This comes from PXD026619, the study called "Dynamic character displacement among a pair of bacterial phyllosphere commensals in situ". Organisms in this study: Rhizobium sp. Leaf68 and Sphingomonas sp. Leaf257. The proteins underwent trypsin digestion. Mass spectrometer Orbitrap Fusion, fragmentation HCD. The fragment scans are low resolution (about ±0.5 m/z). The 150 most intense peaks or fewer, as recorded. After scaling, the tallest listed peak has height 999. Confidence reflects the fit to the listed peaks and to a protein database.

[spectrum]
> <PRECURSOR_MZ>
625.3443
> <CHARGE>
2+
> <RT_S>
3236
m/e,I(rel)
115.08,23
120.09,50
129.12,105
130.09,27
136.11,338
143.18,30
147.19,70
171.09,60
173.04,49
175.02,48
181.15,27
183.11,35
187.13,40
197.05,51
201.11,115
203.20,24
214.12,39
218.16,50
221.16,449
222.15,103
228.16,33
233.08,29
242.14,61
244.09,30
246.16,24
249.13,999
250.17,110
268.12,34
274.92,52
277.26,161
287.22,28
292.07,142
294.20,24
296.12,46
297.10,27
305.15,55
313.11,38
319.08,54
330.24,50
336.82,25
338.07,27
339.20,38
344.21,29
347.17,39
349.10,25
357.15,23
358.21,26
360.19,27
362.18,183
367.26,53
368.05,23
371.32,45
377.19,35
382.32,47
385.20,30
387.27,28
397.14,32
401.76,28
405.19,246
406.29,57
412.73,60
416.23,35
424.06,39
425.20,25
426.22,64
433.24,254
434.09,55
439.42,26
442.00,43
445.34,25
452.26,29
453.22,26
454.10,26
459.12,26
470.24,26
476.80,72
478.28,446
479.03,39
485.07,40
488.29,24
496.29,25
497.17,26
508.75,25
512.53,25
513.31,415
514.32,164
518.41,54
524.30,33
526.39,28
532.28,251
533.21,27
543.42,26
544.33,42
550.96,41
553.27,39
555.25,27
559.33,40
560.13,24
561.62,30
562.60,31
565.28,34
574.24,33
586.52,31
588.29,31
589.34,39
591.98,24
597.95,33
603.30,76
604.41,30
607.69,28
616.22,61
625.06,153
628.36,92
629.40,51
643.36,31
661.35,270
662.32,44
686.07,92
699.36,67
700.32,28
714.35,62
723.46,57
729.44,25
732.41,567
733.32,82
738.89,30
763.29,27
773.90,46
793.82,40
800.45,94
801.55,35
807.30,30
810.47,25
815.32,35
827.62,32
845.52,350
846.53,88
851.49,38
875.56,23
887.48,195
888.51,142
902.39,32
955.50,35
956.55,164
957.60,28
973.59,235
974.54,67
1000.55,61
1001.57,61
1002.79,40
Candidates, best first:
- LYQLAEVAGSAK (99%)
Modifications: none | Calculated monoisotopic mass: 1248.6714 Da | Error: +2.1 ppm | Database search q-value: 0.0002 | Source protein: Ribosome-binding ATPase YchF (ychF, A0A147IKU5) | Location: 52-63 | Order not fixed by the main ion series: L1-Y2
Peak labels:
m/z 129.12: y1-H2O+
m/z 136.11: Y immonium
m/z 147.19: y1+
m/z 201.11: y2-NH3+
m/z 218.16: y2+
m/z 249.13: a2+
m/z 277.26: b2+
m/z 287.22: y3-H2O+
m/z 305.15: y3+
m/z 344.21: y4-H2O+
m/z 362.18: y4+
m/z 377.19: a3+
m/z 387.27: b3-H2O+
m/z 405.19: b3+
m/z 406.29: b3+ isotope
m/z 416.23: y5-NH3+
m/z 433.24: y5+
m/z 434.09: y5+ isotope
m/z 478.28: y10-H2O++
m/z 532.28: y6+
m/z 533.21: y6+ isotope
m/z 589.34: b5+
m/z 643.36: y7-H2O+
m/z 661.35: y7+
m/z 662.32: y7+ isotope
m/z 714.35: y8-H2O+
m/z 732.41: y8+
m/z 733.32: y8+ isotope
m/z 800.45: b7-NH3+
m/z 801.55: b7-NH3+ isotope
m/z 845.52: y9+
m/z 846.53: y9+ isotope
m/z 888.51: b8+
m/z 955.50: y10-H2O+
m/z 956.55: y10-NH3+
m/z 957.60: y10-NH3+ isotope
m/z 973.59: y10+
m/z 974.54: y10+ isotope